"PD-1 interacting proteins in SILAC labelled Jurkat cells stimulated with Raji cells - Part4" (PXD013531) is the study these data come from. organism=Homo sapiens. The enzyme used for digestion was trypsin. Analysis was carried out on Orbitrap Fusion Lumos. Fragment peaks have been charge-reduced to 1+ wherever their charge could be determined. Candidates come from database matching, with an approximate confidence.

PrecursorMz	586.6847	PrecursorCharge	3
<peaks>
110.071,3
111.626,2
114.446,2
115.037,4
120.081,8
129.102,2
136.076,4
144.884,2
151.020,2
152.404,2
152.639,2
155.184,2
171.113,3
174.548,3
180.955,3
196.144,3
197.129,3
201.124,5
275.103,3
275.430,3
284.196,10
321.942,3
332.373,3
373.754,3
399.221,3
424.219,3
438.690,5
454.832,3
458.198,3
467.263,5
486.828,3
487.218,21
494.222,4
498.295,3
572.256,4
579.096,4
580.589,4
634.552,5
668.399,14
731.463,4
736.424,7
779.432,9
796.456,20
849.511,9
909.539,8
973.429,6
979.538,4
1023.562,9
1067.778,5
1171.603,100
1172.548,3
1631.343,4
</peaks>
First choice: FK(+8.01)VPQQILQGLVDVR(+10.01) (firm)
Chemical formula: C68[13C]12H134N16[15N]6O21
Calculated mass: 1757.0319 Da
Share of listed intensity explained: 27%
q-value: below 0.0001
Protein: Monoacylglycerol lipase ABHD6 (ABHD6, Q9BV23)
Residues: 222-236
Labelled peaks: 120.081 F immonium; 284.196 y2; 399.221 y3; 467.263 internal PQQI; 498.295 y4; 668.399 y6; 736.424 b6; 779.432 y7-NH3; 796.456 y7; 849.511 b7; 909.539 y8